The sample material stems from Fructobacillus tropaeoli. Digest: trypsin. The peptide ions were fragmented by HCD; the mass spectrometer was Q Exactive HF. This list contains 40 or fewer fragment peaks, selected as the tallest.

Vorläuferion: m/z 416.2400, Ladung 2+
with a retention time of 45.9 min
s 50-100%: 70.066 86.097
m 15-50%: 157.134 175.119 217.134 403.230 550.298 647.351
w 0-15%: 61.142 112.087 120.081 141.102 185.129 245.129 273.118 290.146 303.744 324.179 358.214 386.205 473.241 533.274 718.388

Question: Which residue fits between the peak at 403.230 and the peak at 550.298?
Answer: The gap amounts to 147.068; the matching residue is phenylalanine (F) at residue mass 147.068.

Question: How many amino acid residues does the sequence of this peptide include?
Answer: It contains 7 residues.

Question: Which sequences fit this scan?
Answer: LAPFLDR (prob. 0.99)

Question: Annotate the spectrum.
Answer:
- 70.066: imm. P
- 86.097: imm. L/I
- 112.087: imm. R-NH3
- 120.081: imm. F
- 157.134: a2
- 175.119: y1
- 185.129: b2
- 217.134: int. PF-CO
- 245.129: int. PF
- 273.118: y2-NH3
- 290.146: y2
- 324.179: y5 2+
- 358.214: int. PFL
- 386.205: y3-NH3
- 403.230: y3
- 473.241: int. PFLD
- 533.274: y4-NH3
- 550.298: y4
- 647.351: y5
- 718.388: y6

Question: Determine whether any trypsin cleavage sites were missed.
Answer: Zero.